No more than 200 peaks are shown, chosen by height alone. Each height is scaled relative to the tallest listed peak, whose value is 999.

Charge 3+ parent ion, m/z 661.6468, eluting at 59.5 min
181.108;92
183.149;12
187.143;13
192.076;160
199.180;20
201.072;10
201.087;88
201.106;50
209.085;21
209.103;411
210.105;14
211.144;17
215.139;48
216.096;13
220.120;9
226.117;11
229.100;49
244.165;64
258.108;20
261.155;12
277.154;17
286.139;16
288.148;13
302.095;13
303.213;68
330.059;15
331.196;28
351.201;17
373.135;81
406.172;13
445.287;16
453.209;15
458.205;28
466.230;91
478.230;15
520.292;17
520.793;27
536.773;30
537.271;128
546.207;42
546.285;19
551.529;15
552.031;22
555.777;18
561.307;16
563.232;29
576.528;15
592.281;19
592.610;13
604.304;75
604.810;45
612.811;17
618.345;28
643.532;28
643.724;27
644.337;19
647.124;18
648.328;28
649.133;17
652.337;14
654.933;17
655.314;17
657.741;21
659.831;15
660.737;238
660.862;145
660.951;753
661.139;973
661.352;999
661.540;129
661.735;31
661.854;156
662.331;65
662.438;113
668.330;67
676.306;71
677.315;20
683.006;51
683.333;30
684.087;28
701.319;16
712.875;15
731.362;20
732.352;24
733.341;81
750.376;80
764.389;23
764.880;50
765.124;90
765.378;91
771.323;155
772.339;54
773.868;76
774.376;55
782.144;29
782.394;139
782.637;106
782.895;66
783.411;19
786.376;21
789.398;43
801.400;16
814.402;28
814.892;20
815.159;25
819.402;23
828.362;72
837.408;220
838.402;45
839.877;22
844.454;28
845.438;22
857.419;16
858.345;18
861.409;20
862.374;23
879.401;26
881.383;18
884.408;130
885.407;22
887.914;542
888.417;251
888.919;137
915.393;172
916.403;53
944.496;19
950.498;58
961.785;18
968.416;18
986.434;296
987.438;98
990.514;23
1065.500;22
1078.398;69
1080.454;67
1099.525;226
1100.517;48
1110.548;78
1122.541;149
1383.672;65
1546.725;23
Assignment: AHPMYGNILASC[+57.0215]SYDRK (almost certain, 99%)
Modifications: carbamidomethylation on C12
Calculated monoisotopic mass: 1981.9139 Da
Precursor error: +2.4 ppm
Share of listed intensity explained: 31%
Protein match: Protein SEC13 homolog (SEC13, P55735)
Organism: Homo sapiens
Neutral mass: 1981.919 Da
Order taken from the database: A1-H2, P3-M4, G6-N7, S13-D15, R16-K17
Annotation: y_2 +RK (303.21) | y_5 +SYD (668.33) | y_6 +C[+57.0215] (828.36) | y_7 +S (915.39) | y_7(2+) (458.21) | y_8 +A (986.43) | y_9 +L (1099.53) | y_12 +GNI (1383.67) | y_13 +Y (1546.73) | y_13(2+) (773.87) | y_15(2+) +PM (887.91) | y_15(3+) (592.28) | b_2 +AH (209.10) | b_7 (771.32) | b_8 +I (884.41) | y_6-NH3(2+) (406.17) | y_8-H2O (968.42) | y_11-NH3(2+) (655.31) | y_15-NH3(2+) (879.40) | b_3-H2O (288.15) | a_2 (181.11) | int PM-CO (201.11) | int PM (229.10) | b_2 isotope (210.11) | y_15(3+) isotope (592.61) | y_13(2+) isotope (774.38) | b_8 isotope (885.41) | y_15(2+) isotope (888.42) | y_15(2+) 2nd isotope (888.92) | y_7 isotope (916.40) | y_8 isotope (987.44)

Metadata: Origin (species): Homo sapiens. Conditions of this sample: material: cell lysate tryptic digest; method: 1D RP UHPLC-MS/MS, 180 min gradient. Precursors were fragmented using HCD.